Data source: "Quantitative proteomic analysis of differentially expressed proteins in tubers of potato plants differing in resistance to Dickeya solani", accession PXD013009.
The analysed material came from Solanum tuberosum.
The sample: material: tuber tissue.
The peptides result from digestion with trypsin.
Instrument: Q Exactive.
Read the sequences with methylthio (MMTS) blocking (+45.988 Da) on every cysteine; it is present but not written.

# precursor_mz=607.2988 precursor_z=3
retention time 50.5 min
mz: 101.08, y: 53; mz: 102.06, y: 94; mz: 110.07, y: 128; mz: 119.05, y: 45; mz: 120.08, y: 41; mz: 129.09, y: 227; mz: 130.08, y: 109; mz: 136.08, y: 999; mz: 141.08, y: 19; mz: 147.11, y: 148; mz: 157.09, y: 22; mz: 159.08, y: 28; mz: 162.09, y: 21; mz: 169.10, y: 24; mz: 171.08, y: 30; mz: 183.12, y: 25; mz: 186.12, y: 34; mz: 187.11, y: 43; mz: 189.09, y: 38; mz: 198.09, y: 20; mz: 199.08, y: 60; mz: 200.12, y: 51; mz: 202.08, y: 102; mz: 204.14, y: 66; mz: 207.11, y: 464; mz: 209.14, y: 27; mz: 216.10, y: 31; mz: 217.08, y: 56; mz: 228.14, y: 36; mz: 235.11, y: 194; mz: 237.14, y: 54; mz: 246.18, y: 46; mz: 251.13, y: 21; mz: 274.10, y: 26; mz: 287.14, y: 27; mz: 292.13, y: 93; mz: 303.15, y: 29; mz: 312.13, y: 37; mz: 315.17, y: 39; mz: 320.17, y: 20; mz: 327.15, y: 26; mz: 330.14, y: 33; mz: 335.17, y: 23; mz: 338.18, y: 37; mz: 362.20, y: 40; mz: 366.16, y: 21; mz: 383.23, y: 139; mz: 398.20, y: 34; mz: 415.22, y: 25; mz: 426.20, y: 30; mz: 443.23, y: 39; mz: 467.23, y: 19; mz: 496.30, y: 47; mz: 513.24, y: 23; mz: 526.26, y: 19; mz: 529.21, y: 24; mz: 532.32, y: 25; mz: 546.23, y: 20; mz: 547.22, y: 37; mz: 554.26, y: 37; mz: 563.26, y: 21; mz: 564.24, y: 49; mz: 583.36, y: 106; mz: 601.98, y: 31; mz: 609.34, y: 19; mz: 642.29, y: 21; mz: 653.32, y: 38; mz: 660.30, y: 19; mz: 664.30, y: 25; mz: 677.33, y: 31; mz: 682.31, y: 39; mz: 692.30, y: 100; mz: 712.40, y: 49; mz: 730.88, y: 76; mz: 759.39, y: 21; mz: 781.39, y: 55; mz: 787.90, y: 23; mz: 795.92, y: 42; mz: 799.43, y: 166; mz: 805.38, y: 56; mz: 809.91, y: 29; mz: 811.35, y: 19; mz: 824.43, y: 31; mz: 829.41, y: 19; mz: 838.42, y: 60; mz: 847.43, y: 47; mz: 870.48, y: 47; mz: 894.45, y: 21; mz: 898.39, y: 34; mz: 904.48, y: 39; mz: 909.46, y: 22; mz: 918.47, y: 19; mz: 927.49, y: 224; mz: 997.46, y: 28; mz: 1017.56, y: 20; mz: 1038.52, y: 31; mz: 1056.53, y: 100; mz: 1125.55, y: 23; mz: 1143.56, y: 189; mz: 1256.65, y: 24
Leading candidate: YAGASNLSEGASESLHVK
Assignment confidence: high
Modifications: none
Calculated mass: 1818.8748 Da
Precursor mass error: -0.1 ppm
Share of listed intensity explained: 60%
Precursor neutral mass: 1818.875 Da
Order taken from the database: Y1-A2, A4-N6, S14-L15, V17-K18
Ions assigned:
102.06 → immonium E
110.07 → immonium H
136.08 → immonium Y
159.08 → int AS
189.09 → int SE-CO
202.08 → int SN
207.11 → a2+
209.14 → int HV-CO
216.10 → int GAS
217.08 → int SE
228.14 → int NL
235.11 → b2+
237.14 → int HV
246.18 → y2+
274.10 → int SEG
287.14 → int AGAS
292.13 → b3+
315.17 → int SNL
330.14 → int GASN
383.23 → y3+
467.23 → int ESLH
546.23 → b6-H2O+
547.22 → b6-NH3+
564.24 → b6+
583.36 → y5+
660.30 → b7-NH3+
677.33 → b7+
712.40 → y6+
799.43 → y7+
870.48 → y8+
927.49 → y9+
1038.52 → y10-H2O+
1056.53 → y10+
1125.55 → y11-H2O+
1143.56 → y11+
1256.65 → y12+
Looks chimeric with: YRENELLTLRGDGTGK (3+, m/z 607.99): y2+ 204.14, b2+ 320.17, b4+ 563.26, b5+ 692.30, b6+ 805.38, y9+ 904.48, b7+ 918.47, y10+ 1017.56